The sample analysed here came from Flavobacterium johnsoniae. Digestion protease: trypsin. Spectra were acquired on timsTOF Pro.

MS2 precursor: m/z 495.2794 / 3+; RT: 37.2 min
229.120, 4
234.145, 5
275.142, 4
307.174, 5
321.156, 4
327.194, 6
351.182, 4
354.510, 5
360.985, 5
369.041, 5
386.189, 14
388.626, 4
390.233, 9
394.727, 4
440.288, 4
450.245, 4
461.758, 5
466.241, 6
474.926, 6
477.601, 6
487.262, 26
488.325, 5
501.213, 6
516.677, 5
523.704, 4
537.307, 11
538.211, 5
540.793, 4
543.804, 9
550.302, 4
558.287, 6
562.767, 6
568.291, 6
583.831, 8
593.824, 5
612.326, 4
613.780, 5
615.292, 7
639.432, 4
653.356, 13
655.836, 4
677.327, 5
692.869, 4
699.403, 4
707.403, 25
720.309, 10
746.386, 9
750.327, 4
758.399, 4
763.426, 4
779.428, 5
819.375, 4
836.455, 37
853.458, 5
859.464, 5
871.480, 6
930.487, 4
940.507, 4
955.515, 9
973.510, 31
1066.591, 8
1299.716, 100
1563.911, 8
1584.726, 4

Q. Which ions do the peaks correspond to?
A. {"234.145": "y2", "390.233": "y4", "440.288": "int(LNVI)", "487.262": "y9(2+)", "537.307": "y5", "543.804": "y10(2+)", "779.428": "y7", "836.455": "y8", "955.515": "y9-18", "973.510": "y9", "1299.716": "y12"}

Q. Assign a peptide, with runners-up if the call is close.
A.
* ALNVIHGEIFGVSK (near certain)

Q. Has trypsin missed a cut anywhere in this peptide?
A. Missed sites: 0.

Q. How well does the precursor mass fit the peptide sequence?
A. Expected m/z 495.2804; deviation -2.1 ppm.

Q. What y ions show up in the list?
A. y2, y4, y5, y7, y8, y9, y10 and y12.

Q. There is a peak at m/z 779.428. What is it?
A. m/z 779.428 = y7; the last 7 residues (EIFGVSK), charge 1+.